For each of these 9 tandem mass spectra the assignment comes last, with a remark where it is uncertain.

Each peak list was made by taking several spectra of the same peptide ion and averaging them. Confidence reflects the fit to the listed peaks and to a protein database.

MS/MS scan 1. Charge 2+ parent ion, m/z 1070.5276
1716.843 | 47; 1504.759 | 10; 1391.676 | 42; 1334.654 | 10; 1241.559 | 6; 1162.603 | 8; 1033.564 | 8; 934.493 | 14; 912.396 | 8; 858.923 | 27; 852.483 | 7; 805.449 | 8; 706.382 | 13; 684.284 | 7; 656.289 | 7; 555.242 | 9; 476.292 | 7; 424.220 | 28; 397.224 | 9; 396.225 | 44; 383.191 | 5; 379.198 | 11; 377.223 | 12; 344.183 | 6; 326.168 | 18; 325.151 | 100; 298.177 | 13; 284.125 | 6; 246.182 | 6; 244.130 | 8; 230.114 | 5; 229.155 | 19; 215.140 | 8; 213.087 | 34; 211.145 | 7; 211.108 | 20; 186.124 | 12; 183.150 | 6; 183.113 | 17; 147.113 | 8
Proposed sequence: E(pyro)VNVPDIGGDEVEVTEVMVK - very high
Theoretical neutral mass: 2139.0406 Da | Source protein: Dihydrolipoyllysine-residue acetyltransferase component of pyruvate dehydrogenase complex (aceF, P06959)
Explained peaks: 147.113 is y1 | 183.113 is a2 | 211.108 is b2 | 213.087 is int. PD | 229.155 is y2-NH3 | 246.182 is y2 | 325.151 is b3 | 326.168 is int. PDI | 377.223 is y3 | 383.191 is int. PDIG | 396.225 is a4 | 397.224 is a4 isotope | 424.220 is b4 | 476.292 is y4 | 555.242 is int. PDIGGD | 706.382 is y6 | 805.449 is y7 | 858.923 is y16 2+ | 934.493 is y8 | 1033.564 is y9 | 1162.603 is y10 | 1334.654 is y12 | 1391.676 is y13 | 1504.759 is y14 | 1716.843 is y16

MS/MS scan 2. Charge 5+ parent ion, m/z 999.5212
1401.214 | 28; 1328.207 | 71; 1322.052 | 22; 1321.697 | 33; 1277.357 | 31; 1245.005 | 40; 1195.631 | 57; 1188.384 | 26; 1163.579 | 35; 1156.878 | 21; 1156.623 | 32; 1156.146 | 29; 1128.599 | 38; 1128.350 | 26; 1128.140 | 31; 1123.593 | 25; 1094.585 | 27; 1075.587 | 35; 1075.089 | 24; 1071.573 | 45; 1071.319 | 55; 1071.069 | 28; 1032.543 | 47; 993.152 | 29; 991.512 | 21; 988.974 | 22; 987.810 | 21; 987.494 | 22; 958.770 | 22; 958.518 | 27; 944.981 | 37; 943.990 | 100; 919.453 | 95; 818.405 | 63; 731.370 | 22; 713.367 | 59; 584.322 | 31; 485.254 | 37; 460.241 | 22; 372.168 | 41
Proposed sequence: FSHLVEPGLNWKPTFIDEVKPVN(deam)VEAVRELAASGVMLTSDENVVR - low; else FSHLVEPGLN(deam)WKPTFIDEVKPVNVEAVRELAASGVMLTSDENVVR - low
Source protein: Modulator of FtsH protease HflK (hflK, P0ABC7)
Explained peaks (first sequence): 372.168 is b3 | 485.254 is b4 | 584.322 is b5 | 713.367 is b6 | 731.370 is y6 | 818.405 is y7 | 919.453 is y8 | 991.512 is b17 2+ | 1032.543 is y9 | 1163.579 is y10

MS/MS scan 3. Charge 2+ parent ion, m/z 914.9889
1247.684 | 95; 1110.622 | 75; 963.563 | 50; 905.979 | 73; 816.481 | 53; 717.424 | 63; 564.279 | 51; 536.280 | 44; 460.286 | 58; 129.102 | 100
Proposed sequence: ETITHHFFVSGIGQKK - high
Theoretical neutral mass: 1827.9632 Da | Source protein: Prophage lipoprotein Bor homolog (borD, P77330)
Explained peaks: 129.102 is y1-H2O | 460.286 is y4 | 564.279 is b5-H2O | 717.424 is y7 | 816.481 is y8 | 905.979 is parent-H2O 2+ | 963.563 is y9 | 1110.622 is y10 | 1247.684 is y11

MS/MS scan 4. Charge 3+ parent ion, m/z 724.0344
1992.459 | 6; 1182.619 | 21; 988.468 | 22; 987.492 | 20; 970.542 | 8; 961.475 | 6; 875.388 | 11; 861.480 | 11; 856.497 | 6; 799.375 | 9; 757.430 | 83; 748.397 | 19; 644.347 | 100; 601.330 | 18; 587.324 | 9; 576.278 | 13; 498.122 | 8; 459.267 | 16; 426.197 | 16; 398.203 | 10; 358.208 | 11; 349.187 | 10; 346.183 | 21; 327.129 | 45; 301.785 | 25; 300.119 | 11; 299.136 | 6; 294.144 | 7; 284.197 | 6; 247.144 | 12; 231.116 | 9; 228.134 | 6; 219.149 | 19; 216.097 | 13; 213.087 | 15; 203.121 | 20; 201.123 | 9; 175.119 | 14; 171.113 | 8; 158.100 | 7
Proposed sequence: FVSQNPSDIPDNVLGQLGNR - very high
Theoretical neutral mass: 2169.0814 Da | Source protein: Uncharacterized protein YjgR (yjgR, P39342)
Explained peaks: 171.113 is int. LG | 175.119 is y1 | 213.087 is int. PD | 216.097 is int. SQ | 219.149 is a2 | 247.144 is b2 | 299.136 is int. NPS | 300.119 is int. PSD | 327.129 is int. PDN | 346.183 is y3 | 426.197 is int. PDNV | 459.267 is y4 | 576.278 is b5 | 587.324 is y5 | 644.347 is y6 | 757.430 is y7 | 856.497 is y8 | 875.388 is b8 | 970.542 is y9 | 988.468 is b9 | 1182.619 is y11

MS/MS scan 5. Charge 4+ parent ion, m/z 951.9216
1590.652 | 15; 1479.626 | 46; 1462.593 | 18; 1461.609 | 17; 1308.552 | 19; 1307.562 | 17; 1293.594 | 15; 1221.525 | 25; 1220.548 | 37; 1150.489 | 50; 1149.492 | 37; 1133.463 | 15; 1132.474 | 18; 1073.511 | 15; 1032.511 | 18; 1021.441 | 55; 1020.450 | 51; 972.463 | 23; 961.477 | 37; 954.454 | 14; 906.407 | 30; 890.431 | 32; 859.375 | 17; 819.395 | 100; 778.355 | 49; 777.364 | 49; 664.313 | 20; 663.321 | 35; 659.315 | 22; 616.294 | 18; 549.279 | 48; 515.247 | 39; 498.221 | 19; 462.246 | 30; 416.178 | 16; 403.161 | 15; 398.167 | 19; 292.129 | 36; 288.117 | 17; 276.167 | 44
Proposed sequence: GETQVTDQLTGYGQWEYQIQGN(deam)SAENENNSWTR - low; else GETQVTDQLTGYGQWEYQIQGNSAEN(deam)ENNSWTR - low
Source protein: Outer membrane porin C (ompC, P06996)
Explained peaks (first sequence): 276.167 is y2 | 288.117 is b3 | 292.129 is int. YQ | 398.167 is b4-H2O | 416.178 is b4 | 462.246 is y3 | 498.221 is b5-NH3 | 515.247 is b5 | 549.279 is y4 | 616.294 is b6 | 663.321 is y5 | 777.364 is y6 | 778.355 is y6 isotope | 859.375 is b8 | 906.407 is y7 | 954.454 is b9-H2O | 972.463 is b9 | 1020.450 is y8 | 1021.441 is y8 isotope | 1073.511 is b10 | 1132.474 is y9-NH3 | 1133.463 is y9-NH3 isotope | 1149.492 is y9 | 1150.489 is y9 isotope | 1293.594 is b12 | 1307.562 is y11 | 1308.552 is y11 isotope | 1462.593 is y13-NH3 | 1590.652 is y14-NH3

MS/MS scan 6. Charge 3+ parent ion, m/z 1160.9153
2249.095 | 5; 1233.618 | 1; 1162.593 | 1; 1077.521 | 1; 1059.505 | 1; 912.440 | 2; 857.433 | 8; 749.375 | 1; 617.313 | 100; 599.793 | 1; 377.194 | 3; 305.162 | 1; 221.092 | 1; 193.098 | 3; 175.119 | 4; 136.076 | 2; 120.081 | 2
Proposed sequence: FRSSLGAIQN(deam)RLDSAVTN(deam)LNNTTTNLSEAQSR - very low; else FRSSLGAIQN(deam)RLDSAVTNLN(deam)NTTTNLSEAQSR - very low; else FRSSLGAIQN(deam)RLDSAVTNLNNTTTN(deam)LSEAQSR - very low; else FRSSLGAIQN(deam)RLDSAVTNLNN(deam)TTTNLSEAQSR - very low
Explained peaks (first sequence): 120.081 is immonium F | 175.119 is y1

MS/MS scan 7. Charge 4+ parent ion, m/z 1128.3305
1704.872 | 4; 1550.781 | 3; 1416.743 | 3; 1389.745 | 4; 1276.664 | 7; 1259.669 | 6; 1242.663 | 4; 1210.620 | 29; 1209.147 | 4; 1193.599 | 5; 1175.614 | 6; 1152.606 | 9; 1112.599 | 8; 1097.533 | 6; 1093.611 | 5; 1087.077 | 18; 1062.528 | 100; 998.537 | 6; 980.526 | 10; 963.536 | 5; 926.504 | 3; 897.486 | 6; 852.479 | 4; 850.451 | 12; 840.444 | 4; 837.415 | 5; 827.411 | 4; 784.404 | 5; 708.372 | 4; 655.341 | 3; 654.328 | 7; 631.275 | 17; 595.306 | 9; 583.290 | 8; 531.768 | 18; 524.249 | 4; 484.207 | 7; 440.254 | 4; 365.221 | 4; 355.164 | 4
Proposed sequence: GEPAEFPVNGVIPGWIEALTLM(ox)PVGSKWELTIPQELAYGER - high
Theoretical neutral mass: 4509.2930 Da | Source protein: FKBP-type 22 kDa peptidyl-prolyl cis-trans isomerase (fklB, P0A9L3)
Explained peaks: 355.164 is b4 | 440.254 is int. TIPQ | 484.207 is b5 | 524.249 is y4 | 531.768 is y9 2+ | 583.290 is int. PGWIE | 631.275 is b6 | 654.328 is int. PGWIEA | 655.341 is int. PGWIEA isotope | 708.372 is y6 | 837.415 is y7 | 1062.528 is y9 | 1087.077 is y19 2+ | 1097.533 is b11 | 1175.614 is y10 | 1193.599 is b12-NH3 | 1210.620 is b12 | 1276.664 is y11 | 1389.745 is y12 | 1550.781 is b15 | 1704.872 is y14

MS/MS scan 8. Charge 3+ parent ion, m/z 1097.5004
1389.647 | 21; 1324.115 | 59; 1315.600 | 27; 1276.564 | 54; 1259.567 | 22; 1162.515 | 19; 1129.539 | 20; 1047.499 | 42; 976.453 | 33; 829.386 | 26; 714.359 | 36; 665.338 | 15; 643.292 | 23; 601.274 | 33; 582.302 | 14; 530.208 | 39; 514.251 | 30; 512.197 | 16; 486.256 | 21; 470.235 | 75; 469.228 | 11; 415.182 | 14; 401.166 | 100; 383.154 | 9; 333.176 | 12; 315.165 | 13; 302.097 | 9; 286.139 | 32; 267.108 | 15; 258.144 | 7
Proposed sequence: GDIDLEPFVTHTMSLDEIN(deam)DAFDLMHEGK - high
Theoretical neutral mass: 3289.4795 Da | Source protein: S-(hydroxymethyl)glutathione dehydrogenase (frmA, P25437)
Explained peaks: 258.144 is a3 | 267.108 is int. HE | 286.139 is b3 | 302.097 is int. N(deam)DA | 315.165 is y3-H2O | 333.176 is y3 | 383.154 is b4-H2O | 401.166 is b4 | 415.182 is int. IN(deam)DA | 470.235 is y4 | 486.256 is a5 | 514.251 is b5 | 582.302 is int. PFVTH | 601.274 is y5 | 643.292 is b6 | 714.359 is y6 | 829.386 is y7 | 976.453 is y8 | 1047.499 is y9 | 1162.515 is y10 | 1315.600 is y23-H2O 2+

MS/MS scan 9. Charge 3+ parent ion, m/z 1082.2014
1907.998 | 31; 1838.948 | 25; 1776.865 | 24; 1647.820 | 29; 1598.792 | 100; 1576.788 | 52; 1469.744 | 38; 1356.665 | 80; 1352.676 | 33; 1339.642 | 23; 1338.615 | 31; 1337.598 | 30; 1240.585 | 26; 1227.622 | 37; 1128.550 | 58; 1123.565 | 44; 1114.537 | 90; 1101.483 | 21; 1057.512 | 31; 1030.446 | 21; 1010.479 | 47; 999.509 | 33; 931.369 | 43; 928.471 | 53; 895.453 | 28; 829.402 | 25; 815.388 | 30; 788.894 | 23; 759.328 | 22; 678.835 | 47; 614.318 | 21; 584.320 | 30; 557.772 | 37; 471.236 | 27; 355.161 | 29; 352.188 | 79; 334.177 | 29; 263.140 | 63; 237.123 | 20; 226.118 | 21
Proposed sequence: ETGRELELADIEIEPVLPAEFNAEGDVAAF - high
Theoretical neutral mass: 3243.5823 Da | Source protein: Bifunctional aspartokinase/homoserine dehydrogenase 1 (thrA, P00561)
Explained peaks: 237.123 is y2 | 557.772 is b10 2+ | 614.318 is b11 2+ | 678.835 is b12 2+ | 815.388 is b7 | 928.471 is b8 | 999.509 is b9 | 1114.537 is b10 | 1227.622 is b11 | 1337.598 is y13 | 1338.615 is y13 isotope | 1339.642 is b12-NH3 | 1356.665 is b12 | 1469.744 is b13 | 1598.792 is b14 | 1907.998 is b17

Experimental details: The sample analysed here came from Escherichia coli. Dissociation method: HCD.